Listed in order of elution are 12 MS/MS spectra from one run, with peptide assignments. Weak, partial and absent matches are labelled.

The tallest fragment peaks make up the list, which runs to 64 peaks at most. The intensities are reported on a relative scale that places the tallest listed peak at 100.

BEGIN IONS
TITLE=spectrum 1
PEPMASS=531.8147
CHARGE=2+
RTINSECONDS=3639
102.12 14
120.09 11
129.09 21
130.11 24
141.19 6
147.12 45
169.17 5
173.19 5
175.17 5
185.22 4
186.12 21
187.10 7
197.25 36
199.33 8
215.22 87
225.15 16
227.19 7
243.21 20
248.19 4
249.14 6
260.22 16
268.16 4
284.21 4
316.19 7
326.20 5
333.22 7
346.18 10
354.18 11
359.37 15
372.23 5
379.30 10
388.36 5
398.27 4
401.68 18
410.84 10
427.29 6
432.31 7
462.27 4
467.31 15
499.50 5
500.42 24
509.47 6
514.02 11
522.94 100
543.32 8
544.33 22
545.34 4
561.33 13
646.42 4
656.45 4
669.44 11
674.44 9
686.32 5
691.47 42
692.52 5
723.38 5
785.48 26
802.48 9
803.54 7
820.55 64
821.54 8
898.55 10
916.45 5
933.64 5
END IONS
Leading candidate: ELEFK[Carbamidomethyl]VIK
Estimated confidence: high, 90%
Modifications: carbamidomethylation on K5
Calculated mass: 1061.6121 Da
Mass error: +2.6 ppm
Bonds covered: 7 of 7
Observed mass: 1061.615 Da
Fragment annotation:
  102.12 a1+
  120.09 imm. F
  129.09 y1-H2O+
  130.11 y1-NH3+
  147.12 y1+
  215.22 a2+
  225.15 b2-H2O+
  243.21 b2+ or y2-NH3+
  260.22 y2+
  346.18 y5++
  354.18 b3-H2O+
  359.37 y3+
  372.23 b3+
  410.84 y6++
  467.31 y7++
  522.94 precursor-H2O++
  544.33 y4+
  545.34 y4+ 13C
  674.44 y5-NH3+
  686.32 b5-H2O+
  691.47 y5+
  692.52 y5+ 13C
  785.48 b6-H2O+
  802.48 y6-H2O+
  820.55 y6+
  821.54 y6+ 13C
  898.55 b7-H2O+
  916.45 b7+
  933.64 y7+

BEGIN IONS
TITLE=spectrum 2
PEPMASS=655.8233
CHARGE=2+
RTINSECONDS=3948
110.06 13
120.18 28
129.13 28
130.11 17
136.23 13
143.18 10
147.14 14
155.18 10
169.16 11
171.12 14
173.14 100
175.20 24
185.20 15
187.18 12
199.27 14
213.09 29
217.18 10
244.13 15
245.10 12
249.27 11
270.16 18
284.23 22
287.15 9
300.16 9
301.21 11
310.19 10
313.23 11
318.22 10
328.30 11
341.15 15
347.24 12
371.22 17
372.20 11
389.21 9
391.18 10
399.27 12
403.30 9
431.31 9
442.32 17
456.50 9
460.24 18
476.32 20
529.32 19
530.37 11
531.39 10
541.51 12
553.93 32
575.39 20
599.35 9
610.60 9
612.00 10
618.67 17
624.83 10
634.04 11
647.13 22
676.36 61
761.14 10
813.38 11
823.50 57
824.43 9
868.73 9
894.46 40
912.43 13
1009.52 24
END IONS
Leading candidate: FGPDAFTVQ[Deamidated]ATR
Estimated confidence: very high, 99%
Modifications: deamidation on Q9
Calculated mass: 1309.6303 Da
Mass error: +1.4 ppm
Bonds covered: 9 of 11
Observed mass: 1309.632 Da
Fragment annotation:
  175.20 y1+
  187.18 b2-H2O+
  284.23 b3-H2O+
  347.24 y3+
  389.21 a4+
  399.27 b4-H2O+
  460.24 a5+
  476.32 y4+
  553.93 y10++
  575.39 y5+
  647.13 precursor-H2O++
  676.36 y6+
  823.50 y7+
  824.43 y7+ 13C
  894.46 y8+
  1009.52 y9+

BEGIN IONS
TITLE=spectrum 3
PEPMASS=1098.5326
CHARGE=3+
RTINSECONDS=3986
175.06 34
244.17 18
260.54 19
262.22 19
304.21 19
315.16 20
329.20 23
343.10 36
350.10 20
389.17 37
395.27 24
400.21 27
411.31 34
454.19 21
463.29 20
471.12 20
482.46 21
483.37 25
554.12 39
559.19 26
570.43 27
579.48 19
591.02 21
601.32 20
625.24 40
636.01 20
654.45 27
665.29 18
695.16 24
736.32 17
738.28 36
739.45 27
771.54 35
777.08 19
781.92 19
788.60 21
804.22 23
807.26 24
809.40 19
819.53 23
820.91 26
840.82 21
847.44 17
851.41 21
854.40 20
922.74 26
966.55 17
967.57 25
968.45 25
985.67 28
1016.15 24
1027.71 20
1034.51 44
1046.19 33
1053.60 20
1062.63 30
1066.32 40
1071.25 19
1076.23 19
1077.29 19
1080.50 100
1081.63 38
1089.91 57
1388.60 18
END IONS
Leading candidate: AKAEQHAANLSC[Carbamidomethyl]IM[Oxidation]VTYPSTHGVYEETIR with an M+1 precursor
Estimated confidence: moderate, 75%
Observed mass: 3292.576 Da (M+1 peak)
Fragment annotation:
  175.06 y1+
  389.17 y3+
  400.21 b4+
  665.29 b6+
  736.32 b7+
  771.54 b14++
  807.26 b8+
  820.91 b15++
  922.74 y24+++
  966.55 y8+
  1034.51 b10+
  1388.60 y12+

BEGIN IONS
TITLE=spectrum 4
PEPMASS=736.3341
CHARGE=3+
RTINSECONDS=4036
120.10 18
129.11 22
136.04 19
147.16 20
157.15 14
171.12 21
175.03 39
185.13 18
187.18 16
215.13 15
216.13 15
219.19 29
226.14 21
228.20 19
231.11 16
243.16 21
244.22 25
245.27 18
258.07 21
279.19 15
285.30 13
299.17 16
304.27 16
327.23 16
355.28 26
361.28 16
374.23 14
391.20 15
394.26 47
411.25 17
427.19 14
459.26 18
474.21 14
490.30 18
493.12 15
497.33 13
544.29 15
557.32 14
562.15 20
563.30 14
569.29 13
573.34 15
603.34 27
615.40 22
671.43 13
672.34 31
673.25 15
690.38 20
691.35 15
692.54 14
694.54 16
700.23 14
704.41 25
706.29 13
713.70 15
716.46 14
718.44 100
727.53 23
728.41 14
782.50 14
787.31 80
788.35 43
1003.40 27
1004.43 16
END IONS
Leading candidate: VFNELIGDDEADTPQEEER with an M+1 precursor
Estimated confidence: very high, 99%
Modifications: none
Calculated mass: 2204.9710 Da
Bonds covered: 5 of 18
Observed mass: 2205.980 Da (M+1 peak)
Fragment annotation:
  120.10 imm. F
  175.03 y1+
  219.19 a2+
  394.26 y6++
  562.15 y4+
  603.34 b5+
  690.38 y5+
  787.31 y6+
  788.35 y6+ 13C
  1003.40 y8+ or b9+

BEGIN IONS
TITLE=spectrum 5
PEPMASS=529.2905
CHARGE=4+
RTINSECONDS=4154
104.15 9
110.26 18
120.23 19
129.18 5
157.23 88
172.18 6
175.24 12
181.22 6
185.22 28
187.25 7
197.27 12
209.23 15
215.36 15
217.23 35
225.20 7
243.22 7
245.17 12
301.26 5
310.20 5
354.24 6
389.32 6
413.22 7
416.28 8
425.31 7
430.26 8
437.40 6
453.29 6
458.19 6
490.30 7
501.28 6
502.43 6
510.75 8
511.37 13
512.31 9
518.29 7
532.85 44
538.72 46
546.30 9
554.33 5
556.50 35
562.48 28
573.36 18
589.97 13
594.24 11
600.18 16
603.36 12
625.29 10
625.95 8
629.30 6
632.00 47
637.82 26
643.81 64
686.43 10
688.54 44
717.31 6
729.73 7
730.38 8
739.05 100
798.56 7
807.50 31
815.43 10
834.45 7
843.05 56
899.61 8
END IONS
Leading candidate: AIMIAHTLGNAFNLSEVRR with an M+1 precursor
Estimated confidence: very high, 99%
Modifications: none
Calculated mass: 2112.1262 Da
Bonds covered: 12 of 18
Observed mass: 2113.133 Da (M+1 peak)
Fragment annotation:
  104.15 imm. M
  110.26 imm. H
  120.23 imm. F
  157.23 a2+ or y1-H2O+
  175.24 y1+
  185.22 b2+
  430.26 y3+
  437.40 y7++
  538.72 y14+++ or b11-H2O++
  546.30 y9++
  562.48 y15+++
  600.18 y16+++
  603.36 y10++
  632.00 y11++
  643.81 y17+++
  688.54 y12++
  739.05 y13++
  807.50 y14++
  899.61 y16++

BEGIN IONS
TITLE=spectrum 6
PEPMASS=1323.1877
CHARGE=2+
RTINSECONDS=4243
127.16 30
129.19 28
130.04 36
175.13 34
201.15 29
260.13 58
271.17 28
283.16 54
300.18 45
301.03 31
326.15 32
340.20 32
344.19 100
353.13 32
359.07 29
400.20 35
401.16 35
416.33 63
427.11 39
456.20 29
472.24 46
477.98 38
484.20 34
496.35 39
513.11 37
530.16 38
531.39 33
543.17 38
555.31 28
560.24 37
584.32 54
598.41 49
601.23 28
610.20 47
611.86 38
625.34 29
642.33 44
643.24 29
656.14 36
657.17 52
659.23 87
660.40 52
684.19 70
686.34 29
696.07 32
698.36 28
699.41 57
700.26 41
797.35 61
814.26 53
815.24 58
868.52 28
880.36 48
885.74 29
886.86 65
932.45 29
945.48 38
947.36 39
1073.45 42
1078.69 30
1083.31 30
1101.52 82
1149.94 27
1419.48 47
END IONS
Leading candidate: RGSVAIDDEGTPGQYNVLIENGVLK with an M+1 precursor
Estimated confidence: high, 95%
Modifications: none
Calculated mass: 2643.3504 Da
Bonds covered: 11 of 24
Observed mass: 2644.361 Da (M+1 peak)
Fragment annotation:
  129.19 a1+ or y1-H2O+
  260.13 y2+
  283.16 b3-H2O+
  359.07 y3+
  400.20 b4+
  416.33 y4+
  530.16 y5+
  584.32 b6+
  659.23 y6+
  686.34 y12-H2O++
  699.41 b7+
  797.35 b8-NH3+
  814.26 b8+
  868.52 y8-NH3+
  885.74 y8+
  1083.31 b11-H2O+
  1101.52 b11+

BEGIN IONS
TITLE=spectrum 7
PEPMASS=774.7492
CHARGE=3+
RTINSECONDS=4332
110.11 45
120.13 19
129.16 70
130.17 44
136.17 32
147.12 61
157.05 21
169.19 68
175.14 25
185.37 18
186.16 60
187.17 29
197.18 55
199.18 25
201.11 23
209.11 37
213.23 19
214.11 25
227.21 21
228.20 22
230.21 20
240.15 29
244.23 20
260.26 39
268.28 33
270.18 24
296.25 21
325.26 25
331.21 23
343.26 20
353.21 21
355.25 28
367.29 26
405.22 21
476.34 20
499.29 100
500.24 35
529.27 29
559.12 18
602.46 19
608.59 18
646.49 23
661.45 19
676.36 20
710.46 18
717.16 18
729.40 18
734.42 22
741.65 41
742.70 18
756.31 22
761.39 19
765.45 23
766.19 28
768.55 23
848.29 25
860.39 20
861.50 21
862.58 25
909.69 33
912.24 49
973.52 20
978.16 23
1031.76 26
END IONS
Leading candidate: VPVAHTLDAANIADRYDPAAIK with an M+1 precursor
Estimated confidence: high, 90%
Modifications: none
Calculated mass: 2320.2175 Da
Bonds covered: 9 of 21
Observed mass: 2321.226 Da (M+1 peak)
Fragment annotation:
  110.11 imm. H
  129.16 y1-H2O+
  136.17 imm. Y
  147.12 y1+
  169.19 a2+
  197.18 b2+
  260.26 y2+
  268.28 a3+
  296.25 b3+
  331.21 y3+
  367.29 b4+
  476.34 a5+
  499.29 y5+
  500.24 y5+ 13C
  676.36 y19+++
  741.65 y21+++
  768.55 precursor-H2O+++
  909.69 y17++
  912.24 b17++
  978.16 y18++
  1031.76 b20++

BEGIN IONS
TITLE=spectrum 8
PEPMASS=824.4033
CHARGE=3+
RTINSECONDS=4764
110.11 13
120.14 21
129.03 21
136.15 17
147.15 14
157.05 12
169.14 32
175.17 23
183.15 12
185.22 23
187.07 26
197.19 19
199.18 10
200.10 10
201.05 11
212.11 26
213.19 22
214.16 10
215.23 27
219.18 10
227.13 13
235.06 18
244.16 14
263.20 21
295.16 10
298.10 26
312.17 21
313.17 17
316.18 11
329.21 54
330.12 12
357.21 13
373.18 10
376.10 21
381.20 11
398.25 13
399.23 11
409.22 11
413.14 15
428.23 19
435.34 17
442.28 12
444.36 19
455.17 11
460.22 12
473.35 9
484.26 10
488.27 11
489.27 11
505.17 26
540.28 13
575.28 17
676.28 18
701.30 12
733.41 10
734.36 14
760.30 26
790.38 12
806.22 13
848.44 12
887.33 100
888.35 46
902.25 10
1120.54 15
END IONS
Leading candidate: DSIPVPDYEPNADGIPNTFVPGR with an M+1 precursor
Estimated confidence: high, 90%
Modifications: none
Calculated mass: 2469.1812 Da
Bonds covered: 8 of 22
Observed mass: 2470.188 Da (M+1 peak)
Fragment annotation:
  120.14 imm. F
  136.15 imm. Y
  157.05 y1-H2O+
  175.17 y1+
  298.10 b3-H2O+
  316.18 b3+
  329.21 y3+
  413.14 b4+
  428.23 y4+
  444.36 y8++ or b8++
  575.28 y5+
  676.28 y6+
  790.38 y7+
  887.33 y8+ or b8+

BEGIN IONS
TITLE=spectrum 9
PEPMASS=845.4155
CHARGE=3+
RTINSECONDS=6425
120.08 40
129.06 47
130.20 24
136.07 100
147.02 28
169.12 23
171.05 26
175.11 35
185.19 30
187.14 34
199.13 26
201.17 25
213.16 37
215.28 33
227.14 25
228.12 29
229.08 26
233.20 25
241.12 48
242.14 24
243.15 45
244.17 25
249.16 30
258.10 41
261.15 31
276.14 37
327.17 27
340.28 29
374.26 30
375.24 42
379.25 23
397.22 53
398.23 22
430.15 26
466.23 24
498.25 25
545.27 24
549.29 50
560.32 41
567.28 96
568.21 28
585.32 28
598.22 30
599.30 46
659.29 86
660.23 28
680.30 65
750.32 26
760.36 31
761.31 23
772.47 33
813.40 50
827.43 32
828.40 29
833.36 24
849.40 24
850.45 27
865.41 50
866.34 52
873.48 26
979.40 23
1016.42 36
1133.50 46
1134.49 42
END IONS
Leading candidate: [Delta:H(2)C(2)]-VDVGSTLVESAGETM[Oxidation]DEIVNAVTR
Estimated confidence: high, 90%
Modifications: an acetaldehyde adduct on the N-terminus and oxidation on M15
Calculated mass: 2533.2218 Da
Mass error: +1.1 ppm
Bonds covered: 11 of 23
Observed mass: 2533.225 Da
Fragment annotation:
  175.11 y1+
  199.13 b4++
  213.16 a2+
  241.12 b2+
  276.14 y2+
  340.28 b3+
  375.24 y3+
  379.25 b4-H2O+
  397.22 b4+
  466.23 b5-H2O+
  560.32 y5+
  567.28 b6-H2O+
  568.21 b6-H2O+ 13C
  585.32 b6+
  659.29 y6+
  660.23 y6+ 13C
  772.47 y7+
  1016.42 y9+

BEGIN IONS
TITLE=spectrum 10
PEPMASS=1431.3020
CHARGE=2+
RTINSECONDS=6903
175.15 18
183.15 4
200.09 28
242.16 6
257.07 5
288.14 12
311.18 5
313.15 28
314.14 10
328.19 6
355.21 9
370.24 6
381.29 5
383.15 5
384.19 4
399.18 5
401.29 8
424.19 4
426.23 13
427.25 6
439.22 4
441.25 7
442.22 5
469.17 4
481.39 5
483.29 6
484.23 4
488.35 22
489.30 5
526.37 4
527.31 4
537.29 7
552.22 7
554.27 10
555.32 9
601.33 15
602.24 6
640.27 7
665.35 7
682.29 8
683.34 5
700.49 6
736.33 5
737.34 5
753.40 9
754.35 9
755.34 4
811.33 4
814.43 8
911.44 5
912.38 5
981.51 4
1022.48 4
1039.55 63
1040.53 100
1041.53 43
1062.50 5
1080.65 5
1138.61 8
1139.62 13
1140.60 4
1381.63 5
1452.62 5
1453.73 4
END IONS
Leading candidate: AQILQ[Deamidated]QAGTSVLAQANQVPQNVLSLLR
Estimated confidence: very low, 25%
Could also be: AQILQQAGTSVLAQANQVPQ[Deamidated]NVLSLLR - very low, 25%; AQILQQAGTSVLAQAN[Deamidated]QVPQNVLSLLR - very low, 15%; AQILQQAGTSVLAQANQ[Deamidated]VPQNVLSLLR - very low, 10%
The site of the modification is ambiguous.
Observed mass: 2860.589 Da
Fragment annotation, assuming the first:
  175.15 y1+
  183.15 b2-NH3+
  200.09 b2+
  288.14 y2+
  313.15 b3+
  383.15 y3-H2O+
  401.29 y3+
  426.23 b4+
  488.35 y4+
  489.30 y4+ 13C
  537.29 b5-H2O+
  555.32 b5+
  601.33 y5+
  602.24 y5+ 13C
  665.35 b6-H2O+
  700.49 y6+
  736.33 b7-H2O+
  754.35 b7+
  755.34 b7+ 13C
  811.33 b8+
  814.43 y7+
  981.51 b10-H2O+
  1022.48 y9-NH3+
  1039.55 y9+
  1080.65 b11-H2O+
  1138.61 y10+

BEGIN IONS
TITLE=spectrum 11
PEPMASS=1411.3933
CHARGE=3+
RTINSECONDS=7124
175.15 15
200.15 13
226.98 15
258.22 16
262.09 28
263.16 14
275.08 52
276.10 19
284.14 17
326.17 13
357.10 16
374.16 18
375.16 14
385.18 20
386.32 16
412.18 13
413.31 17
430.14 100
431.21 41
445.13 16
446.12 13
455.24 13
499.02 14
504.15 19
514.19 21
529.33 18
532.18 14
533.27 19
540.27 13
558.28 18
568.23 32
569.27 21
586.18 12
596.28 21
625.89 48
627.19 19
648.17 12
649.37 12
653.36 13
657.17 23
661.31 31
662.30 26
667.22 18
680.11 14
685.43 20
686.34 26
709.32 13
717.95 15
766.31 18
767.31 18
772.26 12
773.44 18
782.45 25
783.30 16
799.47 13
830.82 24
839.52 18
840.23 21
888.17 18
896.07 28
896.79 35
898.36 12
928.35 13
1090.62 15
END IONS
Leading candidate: HHQTYVNNANAALENLPEFASLPVEELITKLDQVPADK with an M+3 precursor
Estimated confidence: very high, 98%
Modifications: none
Calculated mass: 4228.1441 Da
Bonds covered: 16 of 37
Observed mass: 4231.158 Da (M+3 peak)
Fragment annotation:
  262.09 y2+
  275.08 b2+
  412.18 y4-H2O+
  430.14 y4+
  431.21 y4+ 13C
  504.15 b4+
  529.33 y5+
  533.27 b9++
  625.89 b11++
  657.17 y6+
  661.31 b12++
  667.22 b5+
  717.95 b13++
  766.31 b6+
  772.26 y7+
  782.45 b14++
  839.52 b15++
  896.07 b16++

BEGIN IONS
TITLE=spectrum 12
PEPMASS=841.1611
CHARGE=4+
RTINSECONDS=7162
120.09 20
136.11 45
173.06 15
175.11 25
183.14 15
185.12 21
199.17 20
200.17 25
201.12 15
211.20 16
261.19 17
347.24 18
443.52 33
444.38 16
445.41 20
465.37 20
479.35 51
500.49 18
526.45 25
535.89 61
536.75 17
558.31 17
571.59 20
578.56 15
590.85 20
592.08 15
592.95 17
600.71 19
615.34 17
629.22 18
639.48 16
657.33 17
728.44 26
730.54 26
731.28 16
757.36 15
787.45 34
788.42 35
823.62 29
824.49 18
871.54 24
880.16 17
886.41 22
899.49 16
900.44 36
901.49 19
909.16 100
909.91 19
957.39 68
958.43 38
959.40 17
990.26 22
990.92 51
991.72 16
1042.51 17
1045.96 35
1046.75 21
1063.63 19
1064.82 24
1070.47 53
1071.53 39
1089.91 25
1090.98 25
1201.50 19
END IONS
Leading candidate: AEDRDAVEALLAQYGLADC[Carbamidomethyl]VHYLGQ[Deamidated]ALAGDR
Estimated confidence: low, 50%
Could also be: AEDRDAVEALLAQ[Deamidated]YGLADC[Carbamidomethyl]VHYLGQALAGDR - very low, 10%
The site of the modification is ambiguous.
Observed mass: 3360.615 Da
Fragment annotation, assuming the first:
  136.11 imm. Y
  173.06 a2+
  175.11 y1+
  183.14 b2-H2O+
  347.24 y3+
  443.52 b8++
  479.35 b9++
  535.89 b10++
  731.28 y7+
  757.36 b7+
  788.42 y8+
  871.54 y16-H2O++
  886.41 b8+
  901.49 y9+
  909.16 y17++
  957.39 b9+
  958.43 b9+ 13C
  990.92 y18++
  1042.51 a10+
  1070.47 b10+
  1071.53 b10+ 13C
  1089.91 y20++
  1201.50 y11+

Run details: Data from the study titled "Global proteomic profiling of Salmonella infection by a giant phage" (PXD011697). Organism: Salmonella phage SPN3US. Cells pelleted, boiled in SDS buffer, separated on 12% SDS-PAGE, each lane cut into six slices, reduced (TCEP), alkylated (iodoacetamide), trypsin digested in gel; HPLC-ESI-MS/MS on Orbitrap Fusion Lumos. Sample conditions: material: cells; medium: M9CA medium with glucose. The enzyme used for digestion was trypsin. The instrument in this experiment was Orbitrap Fusion Lumos. Fragments were measured at unit resolution, so match them within 0.5 m/z.